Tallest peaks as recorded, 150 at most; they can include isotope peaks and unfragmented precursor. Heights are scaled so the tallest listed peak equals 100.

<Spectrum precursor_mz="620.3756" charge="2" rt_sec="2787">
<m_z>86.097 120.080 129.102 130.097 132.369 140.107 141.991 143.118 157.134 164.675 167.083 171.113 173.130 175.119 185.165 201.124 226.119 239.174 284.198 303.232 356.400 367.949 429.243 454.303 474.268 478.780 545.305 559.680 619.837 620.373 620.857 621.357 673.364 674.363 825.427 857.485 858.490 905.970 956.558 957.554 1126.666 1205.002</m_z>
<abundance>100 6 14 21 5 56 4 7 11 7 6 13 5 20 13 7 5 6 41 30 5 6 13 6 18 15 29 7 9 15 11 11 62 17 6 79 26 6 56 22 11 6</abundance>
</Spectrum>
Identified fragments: 175.119 -> y1 +R, 474.268 -> y4 +GLE, 545.305 -> y5 +A, 673.364 -> y6 +Q, 857.485 -> y7 +K[Propionyl], 429.243 -> y7++, 956.558 -> y8 +V, 478.780 -> y8++, 1126.666 -> y10 +GI, 171.113 -> b2 +IG, 284.198 -> b3 +I, 143.118 -> a2, 620.373 -> p++, 454.303 -> GIVK[Propionyl] internal, 86.097 -> imm(L/I), 674.363 -> y6 isotope, 858.490 -> y7 isotope, 957.554 -> y8 isotope
Best hit: IGIVK[Propionyl]QAGLER
How sure: highly likely
Modified residues: propionylation on K5; Molecular formula: C55H98N16O16; Theoretical neutral mass: 1238.7347 Da; Mass error: +1.6 ppm; Explained intensity: 68%; Backbone bonds with an ion: 8 of 10; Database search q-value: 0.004; Protein match: Heterogeneous nuclear ribonucleoprotein F (HNRNPF, P52597); Protein positions: 220-230; Taxon: Homo sapiens; Neutral mass: 1238.737 Da; Stretches of unproven order: G8-E10

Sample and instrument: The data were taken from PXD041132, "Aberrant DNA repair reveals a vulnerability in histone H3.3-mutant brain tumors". The analysed material came from Homo sapiens. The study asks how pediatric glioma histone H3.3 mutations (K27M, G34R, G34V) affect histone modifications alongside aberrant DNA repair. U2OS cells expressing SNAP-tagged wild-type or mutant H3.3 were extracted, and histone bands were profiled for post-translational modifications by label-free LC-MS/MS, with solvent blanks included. The sample: run type: blank. The sample was digested using trypsin. Mass spectrometer Q Exactive HF, fragmentation HCD.